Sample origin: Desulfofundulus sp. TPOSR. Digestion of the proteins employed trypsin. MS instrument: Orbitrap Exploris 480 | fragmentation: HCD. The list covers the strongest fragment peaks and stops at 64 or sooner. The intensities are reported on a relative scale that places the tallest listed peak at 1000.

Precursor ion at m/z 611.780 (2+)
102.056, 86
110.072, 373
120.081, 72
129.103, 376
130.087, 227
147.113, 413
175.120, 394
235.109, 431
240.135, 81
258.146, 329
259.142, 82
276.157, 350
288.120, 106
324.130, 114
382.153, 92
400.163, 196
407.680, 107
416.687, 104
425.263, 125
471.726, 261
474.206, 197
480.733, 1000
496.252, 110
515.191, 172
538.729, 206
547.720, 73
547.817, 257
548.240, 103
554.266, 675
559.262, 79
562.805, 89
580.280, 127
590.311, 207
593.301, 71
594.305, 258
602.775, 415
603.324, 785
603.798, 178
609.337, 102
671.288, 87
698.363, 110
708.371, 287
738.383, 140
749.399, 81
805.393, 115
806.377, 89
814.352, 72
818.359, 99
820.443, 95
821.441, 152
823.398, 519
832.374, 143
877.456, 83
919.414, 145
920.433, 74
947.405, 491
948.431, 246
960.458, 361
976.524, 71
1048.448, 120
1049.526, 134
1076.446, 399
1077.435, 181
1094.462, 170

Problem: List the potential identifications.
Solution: DFHDRFEEK
Probability correct: 0.99
Runners-up: none

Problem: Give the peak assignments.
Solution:
147.113 → y1
276.157 → y2
708.371 → y5
823.398 → y6
960.458 → y7
480.733 → y7(2+)
554.266 → y8(2+)
400.163 → b3
515.191 → b4
671.288 → b5
818.359 → b6
947.405 → b7
474.206 → b7(2+)
1076.446 → b8
538.729 → b8(2+)
129.103 → y1-H2O
130.087 → y1-NH3
258.146 → y2-H2O
805.393 → y6-H2O
806.377 → y6-NH3
471.726 → y7-H2O(2+)
382.153 → b3-H2O
235.109 → a2
919.414 → a7
1048.448 → a8
602.775 → prec-H2O(2+)
102.056 → imm E
110.072 → imm H
120.081 → imm F
Likely co-fragmented peptide: ETVREIGYTR/2 at m/z 612.33, with y1 175.120, y4 496.252, y5 609.337, y6 738.383, b9 1049.526